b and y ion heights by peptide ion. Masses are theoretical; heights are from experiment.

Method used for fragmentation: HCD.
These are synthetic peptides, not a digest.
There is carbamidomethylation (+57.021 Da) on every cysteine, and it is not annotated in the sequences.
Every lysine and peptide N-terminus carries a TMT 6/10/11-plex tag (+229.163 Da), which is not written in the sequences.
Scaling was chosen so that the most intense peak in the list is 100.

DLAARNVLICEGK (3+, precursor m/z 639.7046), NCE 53
345.197	100	b_1
376.276	24	y_1
378.732	23	b_5^2+
433.297	26	y_2
435.753	14	b_6^2+
458.281	58	b_2
485.288	6	b_7^2+
529.318	83	b_3
541.830	3	b_8^2+
562.340	10	y_3
600.355	32	b_4
722.370	10	y_4
756.457	3	b_5
835.455	3	y_5

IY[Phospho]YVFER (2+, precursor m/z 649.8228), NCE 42
175.119	100	y_1
304.162	16	y_2
343.254	28	b_1
451.230	18	y_3
550.298	7	y_4
586.284	35	b_2
713.362	8	y_5
749.347	47	b_3
848.416	27	b_4
956.391	8	y_6
995.484	6	b_5
1124.527	8	b_6

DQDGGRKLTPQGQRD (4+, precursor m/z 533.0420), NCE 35
345.197	12	b_1
477.277	12	b_9^3+
514.628	100	y_12^3+
552.314	6	b_11^3+
552.971	6	y_13^3+
588.283	41	b_3
595.657	12	y_14^3+
700.337	18	y_6

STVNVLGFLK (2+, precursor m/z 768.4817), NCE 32
317.202	32	b_1
376.276	78	y_1
418.250	38	b_2
489.360	36	y_2
517.318	47	b_3
631.361	63	b_4
636.428	22	y_3
693.450	100	y_4
730.430	87	b_5
806.534	87	y_5
843.514	61	b_6
900.535	25	b_7
905.602	22	y_6
1019.645	45	y_7
1047.604	27	b_8
1118.714	13	y_8
1160.688	21	b_9
1219.761	14	y_9